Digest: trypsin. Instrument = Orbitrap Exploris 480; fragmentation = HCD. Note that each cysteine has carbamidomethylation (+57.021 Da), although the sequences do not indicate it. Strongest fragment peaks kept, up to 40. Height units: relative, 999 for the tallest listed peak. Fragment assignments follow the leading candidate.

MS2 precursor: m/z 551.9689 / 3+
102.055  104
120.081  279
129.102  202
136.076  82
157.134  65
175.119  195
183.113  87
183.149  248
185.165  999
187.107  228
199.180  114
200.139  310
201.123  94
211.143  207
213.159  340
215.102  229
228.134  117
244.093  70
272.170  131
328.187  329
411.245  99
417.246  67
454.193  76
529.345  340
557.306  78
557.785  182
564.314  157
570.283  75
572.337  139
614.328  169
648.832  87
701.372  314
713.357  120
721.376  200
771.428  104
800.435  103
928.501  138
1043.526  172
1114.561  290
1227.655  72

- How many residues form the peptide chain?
  14 residues long.

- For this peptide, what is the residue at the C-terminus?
  Arginine, written R.

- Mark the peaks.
  y1 +R at 175.119, y3 +LE at 417.246, y4 +F at 564.314, y5 +H at 701.372, y6 +V at 800.435, y7 +Q at 928.501, y8 +D at 1043.526, y9 +A at 1114.561, y9++ at 557.785, y10 +I at 1227.655, y10++ at 614.328, y12++ +DV at 721.376, b2 +LV at 213.159, b3 +D at 328.187, a2 at 185.165, internal VD-CO at 187.107, internal QV-CO at 200.139, internal VD at 215.102, internal QV at 228.134, internal DQ at 244.093, E immonium at 102.055, F immonium at 120.081

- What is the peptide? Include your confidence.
  LVDVIADQVHFLER
Match confidence: confident
Competing matches: none in contention